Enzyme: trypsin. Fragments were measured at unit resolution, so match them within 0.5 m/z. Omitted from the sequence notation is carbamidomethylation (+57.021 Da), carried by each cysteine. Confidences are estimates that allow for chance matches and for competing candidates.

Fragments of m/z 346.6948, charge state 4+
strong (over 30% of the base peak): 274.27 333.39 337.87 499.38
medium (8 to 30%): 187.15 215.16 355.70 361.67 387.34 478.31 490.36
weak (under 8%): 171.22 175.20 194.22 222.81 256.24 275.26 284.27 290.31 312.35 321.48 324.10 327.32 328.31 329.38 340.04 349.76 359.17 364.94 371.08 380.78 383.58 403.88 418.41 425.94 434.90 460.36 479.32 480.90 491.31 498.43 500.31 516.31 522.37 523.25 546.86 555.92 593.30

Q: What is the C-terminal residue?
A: Arginine, written R.

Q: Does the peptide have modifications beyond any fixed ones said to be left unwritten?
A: No reportable modification.

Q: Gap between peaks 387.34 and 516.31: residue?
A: They sit 128.97 apart, and that matches glutamate (E) (residue mass 129.04).

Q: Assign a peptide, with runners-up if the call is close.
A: {"EDKRPIEEIVR": "95%"}

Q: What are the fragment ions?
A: 175.20 (y1) | 274.27 (y2) | 387.34 (y3) | 516.31 (y4) | 337.87 (y8+++) | 187.15 (b3++) | 434.90 (b7++) | 499.38 (b8++) | 333.39 (b8+++) | 555.92 (b9++) | 490.36 (b8-H2O++) | 361.67 (b6-H2O++ or b6-NH3++)